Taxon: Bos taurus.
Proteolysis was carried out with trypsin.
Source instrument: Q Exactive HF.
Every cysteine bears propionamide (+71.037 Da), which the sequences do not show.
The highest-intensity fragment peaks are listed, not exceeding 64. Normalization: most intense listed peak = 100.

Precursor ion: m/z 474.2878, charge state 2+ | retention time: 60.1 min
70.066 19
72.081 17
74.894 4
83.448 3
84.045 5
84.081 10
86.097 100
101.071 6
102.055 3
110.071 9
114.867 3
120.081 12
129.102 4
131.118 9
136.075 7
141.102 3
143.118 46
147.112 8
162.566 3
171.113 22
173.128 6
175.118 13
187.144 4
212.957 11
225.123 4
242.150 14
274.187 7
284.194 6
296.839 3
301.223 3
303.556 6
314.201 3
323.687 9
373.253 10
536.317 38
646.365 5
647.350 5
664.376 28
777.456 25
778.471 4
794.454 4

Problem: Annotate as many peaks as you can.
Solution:
m/z 175.12: y1 +R
m/z 274.19: y2 +V
m/z 373.25: y3 +V
m/z 536.32: y4 +Y
m/z 664.38: y5 +Q
m/z 777.46: y6 +L
m/z 171.11: b2 +GI
m/z 284.19: b3 +L
m/z 647.35: y5-NH3
m/z 143.12: a2
m/z 242.15: internal LQ
m/z 72.08: immonium V
m/z 84.05: immonium Q-NH3
m/z 86.10: immonium L/I
m/z 101.07: immonium Q
m/z 136.08: immonium Y

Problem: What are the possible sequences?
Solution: GILQYVVR (very high, 99%)

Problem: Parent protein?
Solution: Spermatogenesis-associated protein 20 (SPATA20, A4FV36), residues 366 to 373.

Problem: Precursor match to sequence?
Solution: The computed m/z is 474.2873; the error is therefore +1.1 ppm.